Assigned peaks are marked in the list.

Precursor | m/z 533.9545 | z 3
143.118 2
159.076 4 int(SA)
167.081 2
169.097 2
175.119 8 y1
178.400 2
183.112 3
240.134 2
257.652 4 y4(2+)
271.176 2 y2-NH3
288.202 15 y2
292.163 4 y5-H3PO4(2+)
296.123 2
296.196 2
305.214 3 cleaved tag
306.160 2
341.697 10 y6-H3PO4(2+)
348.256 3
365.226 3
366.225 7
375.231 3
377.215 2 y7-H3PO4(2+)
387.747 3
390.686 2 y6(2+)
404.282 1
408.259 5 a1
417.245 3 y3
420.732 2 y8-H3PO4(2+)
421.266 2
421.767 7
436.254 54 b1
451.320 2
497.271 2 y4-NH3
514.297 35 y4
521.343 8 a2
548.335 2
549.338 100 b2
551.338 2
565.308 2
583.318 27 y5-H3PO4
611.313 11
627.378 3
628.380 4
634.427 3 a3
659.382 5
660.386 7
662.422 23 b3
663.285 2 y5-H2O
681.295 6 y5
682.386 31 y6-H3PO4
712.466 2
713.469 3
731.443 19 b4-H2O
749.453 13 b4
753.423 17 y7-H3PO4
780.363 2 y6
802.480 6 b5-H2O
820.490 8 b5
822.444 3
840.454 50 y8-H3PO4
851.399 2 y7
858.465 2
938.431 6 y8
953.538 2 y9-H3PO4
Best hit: [TMTpro]-MLISAVS[Phospho]PEIR (confident)
Mods: a TMTpro tag on the N-terminus and phosphorylation on S7
Chemical formula: C61[13C]7H120N15[15N]2O22PS
Precursor mass error: -0.7 ppm
Protein: Transcription factor E2F8 (E2F8, A0AVK6)
Neutral mass: 1598.842 Da
Order taken from the database: none

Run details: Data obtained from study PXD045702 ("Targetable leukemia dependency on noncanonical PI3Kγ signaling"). The sample derives from Homo sapiens. The study examines the dependency of acute leukemia cells on noncanonical PI3Kγ signaling, including PAK1 as a substrate, and the effects of the PI3Kγ inhibitor eganelisib. These runs are two injections of one TMTpro-18plex multiplexed phosphopeptide-enriched sample, so the conditions are mixed within each run. Conditions of this sample: extract: phosphopeptide enrichment (Fe-NTA). The sample was digested using trypsin. Acquisition: HCD on Orbitrap Fusion Lumos.